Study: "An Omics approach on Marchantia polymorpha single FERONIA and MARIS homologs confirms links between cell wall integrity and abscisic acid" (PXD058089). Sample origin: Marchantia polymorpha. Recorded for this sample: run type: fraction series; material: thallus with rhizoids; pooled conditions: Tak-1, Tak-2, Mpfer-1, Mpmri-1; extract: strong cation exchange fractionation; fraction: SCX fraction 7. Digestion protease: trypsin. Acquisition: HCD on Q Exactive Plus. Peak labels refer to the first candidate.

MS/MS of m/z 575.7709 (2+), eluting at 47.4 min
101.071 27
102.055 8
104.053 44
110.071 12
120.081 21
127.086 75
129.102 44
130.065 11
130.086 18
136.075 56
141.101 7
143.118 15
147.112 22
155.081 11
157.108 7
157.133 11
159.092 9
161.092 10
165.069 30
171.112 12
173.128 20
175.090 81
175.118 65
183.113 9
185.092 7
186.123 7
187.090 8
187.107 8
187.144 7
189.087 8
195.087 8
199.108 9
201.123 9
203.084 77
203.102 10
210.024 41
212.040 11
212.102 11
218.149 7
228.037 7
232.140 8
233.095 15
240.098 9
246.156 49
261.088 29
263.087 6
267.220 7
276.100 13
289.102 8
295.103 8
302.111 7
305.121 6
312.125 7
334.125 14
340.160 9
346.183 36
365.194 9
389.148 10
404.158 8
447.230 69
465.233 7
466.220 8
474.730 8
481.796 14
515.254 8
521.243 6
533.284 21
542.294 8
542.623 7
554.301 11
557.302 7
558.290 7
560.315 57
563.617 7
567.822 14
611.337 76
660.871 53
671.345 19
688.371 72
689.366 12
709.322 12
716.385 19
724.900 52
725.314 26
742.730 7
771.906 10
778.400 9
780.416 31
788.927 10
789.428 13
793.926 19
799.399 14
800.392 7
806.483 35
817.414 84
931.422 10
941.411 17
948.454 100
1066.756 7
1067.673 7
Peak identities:
| m/z | ion |
|---|---|
| 948.454 | y8+ |
| 817.414 | y7+ |
| 175.090 | a2+ |
| 203.084 | b2+ |
| 688.371 | y6+ |
| 447.230 | y4+ |
| 175.118 | y1+ |
| 560.315 | y5+ |
| 104.053 | M immonium |
| 346.183 | y3+ |
| 101.071 | Q immonium |
| 671.345 | y6-NH3+ |
| 334.125 | b3+ |
| 799.399 | y7-H2O+ |
| 389.148 | int(MEQ) |
| 931.422 | y8-NH3+ |
| 102.055 | E immonium |
| 474.730 | y8++ |
| 466.220 | y8-NH3++ |
| 800.392 | y7-NH3+ |
| 157.108 | y1-H2O+ |
Possible peptides:
1) AMMEQLTGNR [very strong]
PTMs: none
Molecular formula: C45H79N15O16S2
Theoretical neutral mass: 1149.5271 Da
Share of listed intensity explained: 39%
Bonds covered: 7 of 9